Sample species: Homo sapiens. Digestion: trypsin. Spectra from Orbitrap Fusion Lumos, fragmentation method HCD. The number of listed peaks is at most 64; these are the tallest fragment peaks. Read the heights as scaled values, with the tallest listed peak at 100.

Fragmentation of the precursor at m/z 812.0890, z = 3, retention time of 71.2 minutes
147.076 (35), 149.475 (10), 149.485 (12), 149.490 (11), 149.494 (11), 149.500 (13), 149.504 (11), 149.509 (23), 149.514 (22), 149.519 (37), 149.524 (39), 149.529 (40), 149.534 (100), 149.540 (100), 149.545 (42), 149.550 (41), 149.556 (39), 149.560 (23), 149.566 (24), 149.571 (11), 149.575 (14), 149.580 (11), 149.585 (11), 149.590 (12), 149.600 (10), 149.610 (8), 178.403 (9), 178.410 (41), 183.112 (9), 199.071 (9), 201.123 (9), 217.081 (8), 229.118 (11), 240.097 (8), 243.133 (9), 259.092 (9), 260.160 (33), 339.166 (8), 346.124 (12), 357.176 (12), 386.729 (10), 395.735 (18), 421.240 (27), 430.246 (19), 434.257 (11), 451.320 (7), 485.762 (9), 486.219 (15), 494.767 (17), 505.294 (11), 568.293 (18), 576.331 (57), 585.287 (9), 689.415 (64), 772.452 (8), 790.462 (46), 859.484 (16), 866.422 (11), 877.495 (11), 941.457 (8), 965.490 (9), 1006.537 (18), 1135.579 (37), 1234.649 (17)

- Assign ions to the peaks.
  - y1 +Q, 147.08
- y2 +L, 260.16
- b1 +[+304.2071]-E, 434.26
- b2 +A, 505.29
- b3 +A, 576.33
- b4 +L, 689.42
- b5 +T, 790.46
- b6 +S, 877.50
- b7 +E, 1006.54
- b8 +E, 1135.58
- b9 +V, 1234.65
- y2-NH3, 243.13
- b5-H2O, 772.45
- b6-H2O, 859.48
- internal EQV-H2O, 339.17
- internal SEE, 346.12
- internal EQV, 357.18
- internal DLEQ, 486.22

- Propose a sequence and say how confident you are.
  [+304.2071]-EAALTSEEVGADLEQVEVLQ
Assignment confidence: confident, 99%

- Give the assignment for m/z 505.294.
  m/z 505.294 represents b2, namely the first 2 residues (EA), charge 1+.

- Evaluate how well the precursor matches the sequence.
  The computed m/z is 812.0888; the error is therefore +0.2 ppm.

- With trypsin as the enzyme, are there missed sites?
  The peptide contains none.

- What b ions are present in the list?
  b1, b2, b3, b4, b5, b6, b7, b8 and b9.